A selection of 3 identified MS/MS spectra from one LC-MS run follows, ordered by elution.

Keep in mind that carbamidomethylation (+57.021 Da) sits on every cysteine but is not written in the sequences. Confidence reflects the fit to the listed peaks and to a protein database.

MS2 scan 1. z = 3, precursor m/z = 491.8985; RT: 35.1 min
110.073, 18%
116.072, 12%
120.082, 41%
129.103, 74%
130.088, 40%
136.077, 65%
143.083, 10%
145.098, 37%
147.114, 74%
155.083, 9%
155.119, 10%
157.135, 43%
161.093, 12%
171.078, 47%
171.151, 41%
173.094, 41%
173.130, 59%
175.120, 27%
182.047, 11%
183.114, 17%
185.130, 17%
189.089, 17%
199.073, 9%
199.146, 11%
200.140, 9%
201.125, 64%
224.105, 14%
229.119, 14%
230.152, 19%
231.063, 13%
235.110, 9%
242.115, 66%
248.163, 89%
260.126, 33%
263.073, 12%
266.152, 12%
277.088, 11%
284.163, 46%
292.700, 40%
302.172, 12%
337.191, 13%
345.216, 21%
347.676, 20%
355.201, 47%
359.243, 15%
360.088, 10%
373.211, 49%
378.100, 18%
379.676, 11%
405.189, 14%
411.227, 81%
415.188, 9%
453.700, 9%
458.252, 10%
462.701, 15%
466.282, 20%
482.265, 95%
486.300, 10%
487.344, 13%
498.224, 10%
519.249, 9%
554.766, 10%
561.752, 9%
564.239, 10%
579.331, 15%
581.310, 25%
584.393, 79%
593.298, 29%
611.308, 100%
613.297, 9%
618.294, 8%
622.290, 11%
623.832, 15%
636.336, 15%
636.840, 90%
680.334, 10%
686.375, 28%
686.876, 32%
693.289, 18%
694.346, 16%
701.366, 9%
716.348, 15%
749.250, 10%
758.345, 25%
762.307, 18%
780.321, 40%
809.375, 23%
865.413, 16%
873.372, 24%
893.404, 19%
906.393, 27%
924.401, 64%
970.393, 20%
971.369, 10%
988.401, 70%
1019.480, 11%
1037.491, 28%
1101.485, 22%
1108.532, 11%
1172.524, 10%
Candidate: ISTAIDDM[Oxidation]EAYTK (prob. 0.99)
Formula: C62H100N14O25S | Precursor error: +2.2 ppm | Intensity explained: 66% | From protein: Deoxynucleoside triphosphate triphosphohydrolase SAMHD1 (SAMHD1, Q9Y3Z3)
Explained peaks: 611.308 -> y5; 482.265 -> y4; 248.163 -> y2; 411.227 -> y3; 129.103 -> y1-H2O; 147.114 -> y1; 988.401 -> y8; 242.115 -> internal STA-H2O; 136.077 -> Y immonium; 924.401 -> y8-CH4SO; 201.125 -> b2; 173.130 -> a2; 373.211 -> b4; 171.078 -> internal ST-H2O; 355.201 -> b4-H2O; 284.163 -> b3-H2O; 157.135 -> internal AI-CO; 173.094 -> internal TA; 130.088 -> y1-NH3; 145.098 -> internal TA-CO; 260.126 -> internal STA; 593.298 -> y5-H2O; 1037.491 -> y9-CH4SO; 758.345 -> y6; 873.372 -> y7; 809.375 -> y7-CH4SO; 1101.485 -> y9; 345.216 -> a4; 347.676 -> y6-CH4SO²⁺; 970.393 -> y8-H2O; 230.152 -> y2-H2O; 378.100 -> internal DDM[Oxidation]; 185.130 -> internal AI; 183.114 -> b2-H2O; 189.089 -> internal ST; 694.346 -> y6-CH4SO; 716.348 -> b7; 229.119 -> internal ID; 231.063 -> internal DD; 116.072 -> y2-NH3²⁺; 161.093 -> internal ST-CO; 302.172 -> b3; 263.073 -> internal DM[Oxidation]; 277.088 -> internal M[Oxidation]E; 1108.532 -> y10-CH4SO; 379.676 -> y6²⁺; 1172.524 -> y10; 971.369 -> y8-NH3; 486.300 -> b5; 155.083 -> internal TA-H2O; 235.110 -> internal AY; 415.188 -> internal AIDD

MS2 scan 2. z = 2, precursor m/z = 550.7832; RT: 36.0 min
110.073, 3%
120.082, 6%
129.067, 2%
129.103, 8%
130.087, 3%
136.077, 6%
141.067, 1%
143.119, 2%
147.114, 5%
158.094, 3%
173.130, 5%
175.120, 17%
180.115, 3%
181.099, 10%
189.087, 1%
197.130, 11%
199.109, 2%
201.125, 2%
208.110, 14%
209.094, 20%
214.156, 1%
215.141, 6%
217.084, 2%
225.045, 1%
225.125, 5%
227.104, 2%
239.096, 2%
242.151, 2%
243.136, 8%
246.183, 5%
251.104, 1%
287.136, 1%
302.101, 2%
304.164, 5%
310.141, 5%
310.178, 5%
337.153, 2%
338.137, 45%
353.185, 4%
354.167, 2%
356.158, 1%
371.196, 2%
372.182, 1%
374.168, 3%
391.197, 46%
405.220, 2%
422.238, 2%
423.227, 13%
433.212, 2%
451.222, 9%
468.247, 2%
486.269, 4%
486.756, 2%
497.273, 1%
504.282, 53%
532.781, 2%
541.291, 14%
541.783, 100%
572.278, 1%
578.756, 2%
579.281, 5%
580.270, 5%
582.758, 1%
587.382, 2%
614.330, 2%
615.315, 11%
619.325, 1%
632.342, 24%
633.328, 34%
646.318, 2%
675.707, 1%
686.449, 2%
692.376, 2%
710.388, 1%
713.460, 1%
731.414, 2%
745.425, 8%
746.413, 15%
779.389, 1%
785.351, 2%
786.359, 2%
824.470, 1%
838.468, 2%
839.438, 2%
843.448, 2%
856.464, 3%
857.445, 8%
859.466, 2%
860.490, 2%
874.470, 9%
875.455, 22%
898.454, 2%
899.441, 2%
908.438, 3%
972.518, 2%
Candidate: QPELQ[Deamidated]ISER (prob. 0.95); or Q[Deamidated]PELQISER (prob. 0.05)
Formula: C46H77N13O18 | Precursor error: +0.8 ppm | Intensity explained: 69% | From protein: Deoxynucleoside triphosphate triphosphohydrolase SAMHD1 (SAMHD1, Q9Y3Z3)
Explained peaks for the leading candidate: 541.783 -> prec-H2O²⁺; 504.282 -> y4; 391.197 -> y3; 338.137 -> b3-NH3; 633.328 -> y5; 875.455 -> y7; 209.094 -> b2-NH3; 175.120 -> y1; 746.413 -> y6; 208.110 -> b2-H2O; 615.315 -> y5-H2O; 451.222 -> b4-NH3; 857.445 -> y7-H2O; 243.136 -> internal EL; 215.141 -> internal EL-CO; 579.281 -> b5-H2O; 304.164 -> y2; 225.125 -> internal EL-H2O; 580.270 -> b5-NH3; 173.130 -> internal IS-CO; 486.269 -> y4-H2O; 374.168 -> y3-NH3; 908.438 -> b8-H2O; 158.094 -> y1-NH3; 201.125 -> internal IS; 468.247 -> b4; 354.167 -> internal ELQ[Deamidated]-H2O; 486.756 -> y8²⁺; 337.153 -> b3-H2O; 217.084 -> internal SE; 692.376 -> b6-H2O; 227.104 -> internal PE; 972.518 -> y8; 199.109 -> internal PE-CO; 372.182 -> internal ELQ[Deamidated]; 287.136 -> y2-NH3; 189.087 -> internal SE-CO

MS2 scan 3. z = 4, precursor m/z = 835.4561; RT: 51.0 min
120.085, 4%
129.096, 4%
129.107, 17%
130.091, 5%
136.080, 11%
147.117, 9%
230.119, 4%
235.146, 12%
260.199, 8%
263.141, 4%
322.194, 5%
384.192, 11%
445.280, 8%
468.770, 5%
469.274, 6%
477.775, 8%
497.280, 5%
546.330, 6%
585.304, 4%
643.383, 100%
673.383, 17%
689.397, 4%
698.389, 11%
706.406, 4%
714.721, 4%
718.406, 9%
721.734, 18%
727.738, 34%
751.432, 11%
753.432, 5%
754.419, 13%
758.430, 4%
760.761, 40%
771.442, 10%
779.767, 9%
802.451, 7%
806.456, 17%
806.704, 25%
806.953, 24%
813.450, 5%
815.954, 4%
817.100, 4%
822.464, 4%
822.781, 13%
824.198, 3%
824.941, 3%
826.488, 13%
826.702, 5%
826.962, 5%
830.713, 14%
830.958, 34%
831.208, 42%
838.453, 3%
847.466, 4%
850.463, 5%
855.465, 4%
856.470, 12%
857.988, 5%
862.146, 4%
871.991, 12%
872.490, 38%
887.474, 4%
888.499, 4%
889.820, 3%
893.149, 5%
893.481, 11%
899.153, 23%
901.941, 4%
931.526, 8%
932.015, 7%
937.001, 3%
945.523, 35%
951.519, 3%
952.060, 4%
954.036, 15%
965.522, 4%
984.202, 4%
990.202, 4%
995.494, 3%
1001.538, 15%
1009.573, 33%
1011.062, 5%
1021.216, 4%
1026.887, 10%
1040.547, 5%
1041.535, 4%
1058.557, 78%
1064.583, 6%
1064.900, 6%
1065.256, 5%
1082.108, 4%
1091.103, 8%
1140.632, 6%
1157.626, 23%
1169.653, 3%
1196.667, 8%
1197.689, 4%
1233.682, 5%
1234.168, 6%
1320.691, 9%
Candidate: DAREILKQIEYRNLFKYVGETQPTGQIK isolated at M+1 (prob. 0.90)
Formula: C150H241N41O45 | Intensity explained: 75% | From protein: Deoxynucleoside triphosphate triphosphohydrolase SAMHD1 (SAMHD1, Q9Y3Z3)
Explained peaks: 643.383 -> y6; 1058.557 -> y10; 831.208 -> prec-NH3⁴⁺ isotope; 760.761 -> b18³⁺; 872.490 -> y8; 945.523 -> b15²⁺; 830.958 -> prec-NH3⁴⁺; 727.738 -> b17³⁺; 1009.573 -> b16²⁺; 806.704 -> y27⁴⁺ isotope; 806.953 -> y27⁴⁺ 2nd isotope; 1157.626 -> y11; 899.153 -> b22³⁺; 806.456 -> y27⁴⁺; 673.383 -> b16³⁺; 1001.538 -> y9; 830.713 -> prec-H2O⁴⁺; 822.781 -> b20³⁺; 754.419 -> y7-NH3; 826.488 -> b7; 871.991 -> b14²⁺; 235.146 -> internal YV-CO; 856.470 -> b21³⁺; 698.389 -> b6; 384.192 -> internal QPTG; 1026.887 -> b26³⁺; 771.442 -> y7; 1320.691 -> y12; 779.767 -> b19³⁺; 1091.103 -> b17²⁺; 445.280 -> y4; 477.775 -> b8²⁺; 260.199 -> y2; 1196.667 -> b10; 469.274 -> b8-H2O²⁺ isotope; 1064.583 -> b27³⁺; 546.330 -> y5; 1140.632 -> b18²⁺; 753.432 -> y7-H2O; 322.194 -> y6²⁺; 1040.547 -> y10-H2O; 497.280 -> internal PTGQI; 468.770 -> b8-H2O²⁺; 1233.682 -> b20²⁺; 263.141 -> internal YV; 585.304 -> b5; 1041.535 -> y10-NH3; 758.430 -> b12²⁺; 984.202 -> b25³⁺; 1082.108 -> b17-H2O²⁺; 855.465 -> y8-NH3; 714.721 -> y18³⁺

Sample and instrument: The specimen is from Homo sapiens. Proteolysis: trypsin. Note that fragmentation was by HCD.